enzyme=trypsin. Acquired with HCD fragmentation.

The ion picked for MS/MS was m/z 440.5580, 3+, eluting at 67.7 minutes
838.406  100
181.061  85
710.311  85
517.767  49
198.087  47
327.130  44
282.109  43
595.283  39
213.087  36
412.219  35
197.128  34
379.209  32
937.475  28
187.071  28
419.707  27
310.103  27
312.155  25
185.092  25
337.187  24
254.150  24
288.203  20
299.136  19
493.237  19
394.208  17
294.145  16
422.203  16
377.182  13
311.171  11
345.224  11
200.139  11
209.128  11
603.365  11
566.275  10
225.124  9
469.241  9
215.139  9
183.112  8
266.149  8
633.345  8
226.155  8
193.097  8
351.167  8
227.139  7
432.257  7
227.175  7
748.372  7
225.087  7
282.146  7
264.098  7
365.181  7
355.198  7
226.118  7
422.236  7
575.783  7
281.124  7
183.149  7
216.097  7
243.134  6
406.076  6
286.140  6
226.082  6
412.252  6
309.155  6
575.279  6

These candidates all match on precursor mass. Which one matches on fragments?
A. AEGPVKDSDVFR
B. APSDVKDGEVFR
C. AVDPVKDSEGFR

C

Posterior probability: 99%
Annotated peaks:
| m/z | ion |
|---|---|
| 838.41 | y7 |
| 710.31 | y6 |
| 517.77 | y9^2 |
| 595.28 | y5 |
| 379.21 | y3 |
| 937.48 | y8 |
| 419.71 | y7^2 |
| 312.16 | VDP internal |
| 566.28 | y10-18^2 |
| 469.24 | y8^2 |
| 365.18 | b4-18 |
| 575.78 | y10^2 isotope |
| 286.14 | b3 |
| 575.28 | y10^2 |